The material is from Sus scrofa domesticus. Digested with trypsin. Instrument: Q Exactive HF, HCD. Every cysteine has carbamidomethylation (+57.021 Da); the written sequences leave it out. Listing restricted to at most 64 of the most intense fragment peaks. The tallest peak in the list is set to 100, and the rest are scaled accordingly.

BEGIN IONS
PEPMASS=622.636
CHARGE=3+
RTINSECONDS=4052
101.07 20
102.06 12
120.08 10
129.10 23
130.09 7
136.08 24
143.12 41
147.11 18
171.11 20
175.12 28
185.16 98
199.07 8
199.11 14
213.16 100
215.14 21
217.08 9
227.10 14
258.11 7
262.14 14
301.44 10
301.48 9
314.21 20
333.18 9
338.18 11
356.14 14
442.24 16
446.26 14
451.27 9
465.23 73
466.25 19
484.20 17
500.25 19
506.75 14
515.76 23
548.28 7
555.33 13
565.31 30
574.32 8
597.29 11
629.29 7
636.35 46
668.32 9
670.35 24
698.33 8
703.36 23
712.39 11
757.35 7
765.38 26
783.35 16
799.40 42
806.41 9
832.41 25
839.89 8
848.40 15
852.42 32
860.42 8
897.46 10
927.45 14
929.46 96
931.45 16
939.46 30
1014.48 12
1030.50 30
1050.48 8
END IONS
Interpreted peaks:
ion	m/z
Imm-Q	101.07
Imm-E	102.06
Imm-Y	136.08
a2	143.12
b2	171.11
y1	175.12
y2	338.18
b4	442.24
y3	451.27
int(DRLN(deam))	500.25
y4-17	548.28
b5	555.33
y4	565.31
y5	636.35
b6	670.35
y6	765.38
b7	799.40
y14-17^2	839.89
y14^2	848.40
y7	852.42
b8	927.45
y8	939.46
b9	1014.48
y9-17	1050.48
Call: AVDRLN(deam)EQSSEANLYR
Probability: 99%
Modified residues: deamidation on N6
Neutral mass: 1864.886 Da